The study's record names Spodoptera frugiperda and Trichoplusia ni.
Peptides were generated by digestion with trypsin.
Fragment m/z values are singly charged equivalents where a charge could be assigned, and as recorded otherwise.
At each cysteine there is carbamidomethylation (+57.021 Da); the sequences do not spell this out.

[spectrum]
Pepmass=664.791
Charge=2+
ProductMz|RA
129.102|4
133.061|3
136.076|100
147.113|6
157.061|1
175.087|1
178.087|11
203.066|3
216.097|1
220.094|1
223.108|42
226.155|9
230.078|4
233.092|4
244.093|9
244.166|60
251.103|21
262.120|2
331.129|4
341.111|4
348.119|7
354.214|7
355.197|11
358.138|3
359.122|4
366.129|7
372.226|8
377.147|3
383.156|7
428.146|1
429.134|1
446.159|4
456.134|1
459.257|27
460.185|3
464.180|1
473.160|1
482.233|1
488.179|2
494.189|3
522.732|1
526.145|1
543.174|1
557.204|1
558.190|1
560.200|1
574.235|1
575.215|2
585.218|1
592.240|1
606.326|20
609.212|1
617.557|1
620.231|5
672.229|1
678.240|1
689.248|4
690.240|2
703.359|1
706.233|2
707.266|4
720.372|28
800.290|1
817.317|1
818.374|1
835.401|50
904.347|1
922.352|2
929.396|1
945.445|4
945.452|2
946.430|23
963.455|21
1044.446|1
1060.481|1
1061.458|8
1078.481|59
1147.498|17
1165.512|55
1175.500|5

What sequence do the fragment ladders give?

Precursor neutral mass is 1327.567 Da (m/z 664.791, charge state 2+).

y ladder, starting at 19.018 for water plus a proton, read from the C-terminus:
y1 147.113: +128.095 = K
y2 244.166: +97.053 = P
y3 372.226: +128.060 = Q
y4 459.257: +87.031 = S
y5 606.326: +147.069 = F
y6 720.372: +114.046 = N
y7 835.401: +115.029 = D
y8 963.455: +128.054 = Q
y9 1078.481: +115.026 = D
y10 1165.512: +87.031 = S
From the end of the y ladder to the whole peptide (MH+): 163.06 = Y

b series read N-terminus first; origin at a proton (1.007):
b2 251.103: +250.096 = a mass that would fit S + Y
b3 366.129: +115.026 = D
b4 494.189: +128.060 = Q
b5 609.212: +115.023 = D

Calculated mass 1327.568 Da; matched peptide YSDQDNFSQPK.

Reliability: high
Ion assignments:
y_1: 147.113
y_2: 244.166
y_3: 372.226
y_4: 459.257
y_5: 606.326
y_6: 720.372
y_7: 835.401
y_8: 963.455
y_8++: 482.233
y_9: 1078.481
y_10: 1165.512
b_2: 251.103
b_3: 366.129
b_4: 494.189
b_5: 609.212
y_1-H2O: 129.102
y_2-H2O: 226.155
y_3-H2O: 354.214
y_3-NH3: 355.197
y_7-NH3: 818.374
y_8-H2O: 945.445
y_8-NH3: 946.430
y_9-NH3: 1061.458
y_10-H2O: 1147.498
b_2-H2O: 233.092
b_3-H2O: 348.119
b_6-NH3: 706.233
a_2: 223.108
internal SD: 203.066
internal SQ: 216.097
internal DN: 230.078
internal DQ: 244.093
internal NF: 262.120
internal QDN: 358.138
internal DQD: 359.122
internal DNF: 377.147
internal DNFS: 464.180
internal DQDN: 473.160
imm Y: 136.076